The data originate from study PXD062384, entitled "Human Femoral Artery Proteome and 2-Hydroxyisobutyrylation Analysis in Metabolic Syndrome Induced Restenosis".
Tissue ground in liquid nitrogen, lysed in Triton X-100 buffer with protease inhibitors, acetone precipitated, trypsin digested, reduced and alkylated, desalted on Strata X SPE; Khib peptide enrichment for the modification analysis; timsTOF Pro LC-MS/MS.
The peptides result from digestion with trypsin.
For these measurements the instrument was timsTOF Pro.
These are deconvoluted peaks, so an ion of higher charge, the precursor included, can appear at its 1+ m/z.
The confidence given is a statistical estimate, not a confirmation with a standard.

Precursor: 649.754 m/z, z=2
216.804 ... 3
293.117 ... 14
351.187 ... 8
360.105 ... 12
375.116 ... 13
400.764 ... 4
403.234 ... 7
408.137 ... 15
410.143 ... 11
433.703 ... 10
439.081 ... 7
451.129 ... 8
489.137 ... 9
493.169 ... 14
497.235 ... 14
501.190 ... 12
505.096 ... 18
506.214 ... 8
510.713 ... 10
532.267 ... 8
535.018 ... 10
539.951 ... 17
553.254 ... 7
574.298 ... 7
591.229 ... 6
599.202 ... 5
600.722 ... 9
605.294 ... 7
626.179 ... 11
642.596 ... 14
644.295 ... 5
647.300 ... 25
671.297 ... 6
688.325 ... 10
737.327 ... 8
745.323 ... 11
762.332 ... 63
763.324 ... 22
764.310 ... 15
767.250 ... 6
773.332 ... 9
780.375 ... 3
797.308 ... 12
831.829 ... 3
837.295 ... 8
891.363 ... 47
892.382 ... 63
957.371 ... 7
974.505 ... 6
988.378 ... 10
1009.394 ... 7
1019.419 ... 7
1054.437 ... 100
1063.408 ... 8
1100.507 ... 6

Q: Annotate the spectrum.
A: y4 at 403.234 | y5 at 532.267 | y6 at 647.300 | y7 at 762.332 | y8 at 891.363 | y9 at 1054.437 | b3 at 408.137 | b6 at 767.250 | int(EDD) at 360.105

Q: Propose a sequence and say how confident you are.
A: DEYEDDEAGQK - confident

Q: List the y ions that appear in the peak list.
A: y4, y5, y6, y7, y8 and y9.

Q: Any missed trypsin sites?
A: Zero.

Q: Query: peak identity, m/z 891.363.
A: That peak, m/z 891.363, is y8: the last 8 residues (EDDEAGQK), charge 1+.